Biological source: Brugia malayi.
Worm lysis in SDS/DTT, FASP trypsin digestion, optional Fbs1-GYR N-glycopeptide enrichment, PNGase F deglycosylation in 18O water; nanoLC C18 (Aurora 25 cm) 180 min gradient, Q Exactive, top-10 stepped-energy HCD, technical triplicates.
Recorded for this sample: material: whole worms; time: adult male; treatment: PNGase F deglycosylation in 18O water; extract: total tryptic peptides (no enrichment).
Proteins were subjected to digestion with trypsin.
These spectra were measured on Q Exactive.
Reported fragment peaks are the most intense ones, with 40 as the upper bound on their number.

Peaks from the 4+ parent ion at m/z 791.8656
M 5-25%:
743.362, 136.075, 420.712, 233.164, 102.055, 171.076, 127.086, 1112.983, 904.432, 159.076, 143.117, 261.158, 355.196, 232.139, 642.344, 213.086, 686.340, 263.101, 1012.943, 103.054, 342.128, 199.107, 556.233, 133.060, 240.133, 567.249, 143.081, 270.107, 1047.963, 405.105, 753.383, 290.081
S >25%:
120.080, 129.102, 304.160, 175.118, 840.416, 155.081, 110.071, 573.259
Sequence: KLDVDAFDPEKFVDC(cam)EDAETPGIGPDER (high)
Mods: carbamidomethylation on C15
Formula: C136H206N34O51S
Monoisotopic mass: 3163.4292 Da
Bonds covered: 9 of 27
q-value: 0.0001
From protein: Actin-related protein 2/3 complex subunit 5 (Bm5034, A0A0K0JH90)
Organism: Brugia malayi
Order not shown by the fragments: K1-A6, F7-D8, P9-A18, E19-T20, G24-D26
Marked peaks:
imm. E	102.055
imm. F	120.080
int PG-CO	127.086
int PG	155.081
y1	175.118
int TP	199.107
int DP	213.086
int FD	263.101
int GPD	270.107
int C(cam)E	290.081
y2	304.160
int DPE	342.128
int PEK	355.196
int DC(cam)E	405.105
y8++	420.712
y5-NH3	556.233
y5	573.259
b6	642.344
y6	686.340
y7	743.362
y8	840.416
b8	904.432
b18++	1047.963